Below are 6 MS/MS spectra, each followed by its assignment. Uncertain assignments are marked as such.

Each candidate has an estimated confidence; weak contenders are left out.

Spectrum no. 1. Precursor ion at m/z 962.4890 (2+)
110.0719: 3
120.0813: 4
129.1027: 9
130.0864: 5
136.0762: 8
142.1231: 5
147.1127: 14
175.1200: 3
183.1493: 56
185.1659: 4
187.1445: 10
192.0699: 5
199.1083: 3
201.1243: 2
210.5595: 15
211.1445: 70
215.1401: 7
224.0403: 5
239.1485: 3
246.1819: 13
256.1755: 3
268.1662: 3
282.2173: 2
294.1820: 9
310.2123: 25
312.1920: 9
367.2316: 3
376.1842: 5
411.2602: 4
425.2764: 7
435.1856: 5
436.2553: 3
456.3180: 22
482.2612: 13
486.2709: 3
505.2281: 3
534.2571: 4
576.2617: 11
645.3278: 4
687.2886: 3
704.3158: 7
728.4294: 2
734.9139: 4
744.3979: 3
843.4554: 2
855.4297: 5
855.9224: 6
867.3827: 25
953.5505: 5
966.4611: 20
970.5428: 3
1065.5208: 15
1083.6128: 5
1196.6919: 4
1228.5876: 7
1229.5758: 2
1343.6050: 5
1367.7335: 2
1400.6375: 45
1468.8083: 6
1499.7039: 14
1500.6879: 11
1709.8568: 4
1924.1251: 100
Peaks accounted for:
  147.11 y1 +K
  376.18 y3 +ND
  505.23 y4 +E
  576.26 y5 +A
  704.32 y6 +Q
  867.38 y7 +Y
  966.46 y8 +V
  1065.52 y9 +V
  1228.59 y10 +Y
  1343.61 y11 +D
  1400.64 y12 +G
  1499.70 y13 +V
  1709.86 y15 +PL
  855.43 y15(2+)
  215.14 b2 +IT
  312.19 b3 +P
  425.28 b4 +L
  129.10 y1-H2O
  130.09 y1-NH3
  687.29 y6-NH3
  294.18 b3-H2O
  187.14 a2
  310.21 internal-PLV
  367.23 internal-PLVG
  411.26 internal-TPLV
  435.19 internal-VGDY
  482.26 internal-PLVGD
  645.33 internal-PLVGDY
  136.08 imm(Y)
Best hit: ITPLVGDYVVYQAENDK
Confidence: 99%

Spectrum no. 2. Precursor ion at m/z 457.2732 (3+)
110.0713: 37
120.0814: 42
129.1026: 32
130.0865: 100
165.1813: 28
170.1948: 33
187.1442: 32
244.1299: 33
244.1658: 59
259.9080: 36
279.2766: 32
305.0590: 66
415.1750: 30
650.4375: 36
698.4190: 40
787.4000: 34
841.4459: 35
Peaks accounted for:
  244.17 y2 +PK
  129.10 b2(2+) +KK
  130.09 y1-NH3
Best hit: KKEEVQTVLAPK
Confidence: 60%
Also possible: other 40%

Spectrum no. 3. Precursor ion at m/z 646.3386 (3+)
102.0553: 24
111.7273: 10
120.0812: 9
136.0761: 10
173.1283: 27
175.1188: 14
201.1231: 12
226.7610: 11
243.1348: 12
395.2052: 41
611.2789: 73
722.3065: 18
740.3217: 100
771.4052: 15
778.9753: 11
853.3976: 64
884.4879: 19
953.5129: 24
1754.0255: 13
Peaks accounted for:
  175.12 y1 +R
  395.21 y3 +GY
  611.28 y5 +SE
  740.32 y6 +E
  853.40 y7 +L
  771.41 b7
  884.49 b8 +I
  722.31 y6-H2O
  953.51 b9-H2O
  173.13 internal-IS-CO
  201.12 internal-IS
  243.13 internal-LE
  102.06 imm(E)
  120.08 imm(F)
  136.08 imm(Y)
Best hit: LPFLQDGISLLESEGYR
Confidence: 90%

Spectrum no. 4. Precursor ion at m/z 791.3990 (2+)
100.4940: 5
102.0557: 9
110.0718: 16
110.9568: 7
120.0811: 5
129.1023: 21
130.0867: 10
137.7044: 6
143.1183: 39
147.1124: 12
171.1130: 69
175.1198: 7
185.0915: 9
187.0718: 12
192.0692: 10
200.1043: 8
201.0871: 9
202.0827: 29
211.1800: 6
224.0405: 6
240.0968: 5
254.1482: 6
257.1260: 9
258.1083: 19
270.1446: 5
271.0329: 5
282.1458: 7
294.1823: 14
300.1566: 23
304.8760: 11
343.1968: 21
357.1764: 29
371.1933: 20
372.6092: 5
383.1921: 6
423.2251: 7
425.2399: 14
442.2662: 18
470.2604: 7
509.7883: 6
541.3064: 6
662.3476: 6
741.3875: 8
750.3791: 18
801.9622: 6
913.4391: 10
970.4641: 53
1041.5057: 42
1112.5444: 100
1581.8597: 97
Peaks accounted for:
  147.11 y1 +K
  294.18 y2 +F
  423.23 y3 +E
  750.38 y7
  913.44 y8 +Y
  970.46 y9 +G
  1041.51 y10 +A
  1112.54 y11 +A
  171.11 b2 +VA
  300.16 b3 +E
  357.18 b4 +G
  470.26 b5 +I
  541.31 b6 +A
  129.10 y1-H2O
  130.09 y1-NH3
  282.15 b3-H2O
  143.12 a2
  442.27 a5
  187.07 internal-EG
  200.10 internal-AQ
  201.09 internal-AE
  240.10 internal-AEG-H2O
  257.13 internal-GAQ
  258.11 internal-AEG
  371.19 internal-AEGI
  102.06 imm(E)
  120.08 imm(F)
Best hit: VAEGIAAGYGAQAEFK
Confidence: 99%

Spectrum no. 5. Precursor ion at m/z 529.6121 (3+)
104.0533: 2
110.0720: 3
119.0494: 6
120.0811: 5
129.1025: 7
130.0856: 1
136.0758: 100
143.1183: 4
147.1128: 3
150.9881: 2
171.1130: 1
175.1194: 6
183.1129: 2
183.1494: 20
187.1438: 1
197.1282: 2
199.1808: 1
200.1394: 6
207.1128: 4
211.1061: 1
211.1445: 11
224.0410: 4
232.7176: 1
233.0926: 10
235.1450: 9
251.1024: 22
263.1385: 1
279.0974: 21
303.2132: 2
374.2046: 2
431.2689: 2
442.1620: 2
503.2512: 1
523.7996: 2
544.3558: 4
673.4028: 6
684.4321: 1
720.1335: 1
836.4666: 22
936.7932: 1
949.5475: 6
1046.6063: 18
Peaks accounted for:
  175.12 y1 +R
  303.21 y2 +K
  431.27 y3 +Q
  544.36 y4 +I
  673.40 y5 +E
  836.47 y6 +Y
  949.55 y7 +L
  1046.61 y8 +P
  523.80 y8(2+)
  279.10 b2 +YD
  442.16 b3 +Y
  251.10 a2
  183.15 internal-PL-CO
  197.13 internal-VP
  211.14 internal-PL
  235.15 internal-YV-CO
  263.14 internal-YV
  503.25 internal-PLYE
  136.08 imm(Y)
Best hit: YDYVPLYEIQKR
Confidence: 99%

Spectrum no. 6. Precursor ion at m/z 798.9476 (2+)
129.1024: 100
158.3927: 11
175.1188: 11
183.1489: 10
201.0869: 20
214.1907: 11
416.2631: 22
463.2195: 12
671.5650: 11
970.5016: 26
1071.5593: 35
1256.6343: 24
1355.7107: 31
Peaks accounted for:
  175.12 y1 +R
  416.26 y3 +QL
  970.50 y8
  1071.56 y9 +T
  1256.63 y11 +NA
  1355.71 y12 +V
  214.19 a2
Best hit: KIVNATGPWVDQLR
Confidence: 90%

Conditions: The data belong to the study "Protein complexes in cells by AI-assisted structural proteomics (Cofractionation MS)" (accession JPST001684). The sample material stems from Bacillus subtilis subsp. subtilis str. 168. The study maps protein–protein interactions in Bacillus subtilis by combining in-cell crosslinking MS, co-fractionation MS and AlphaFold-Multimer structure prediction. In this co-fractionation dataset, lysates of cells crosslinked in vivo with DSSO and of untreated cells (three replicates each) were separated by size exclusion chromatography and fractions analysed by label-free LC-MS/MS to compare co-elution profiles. Cleavage enzyme: trypsin. Spectra were acquired on Q Exactive.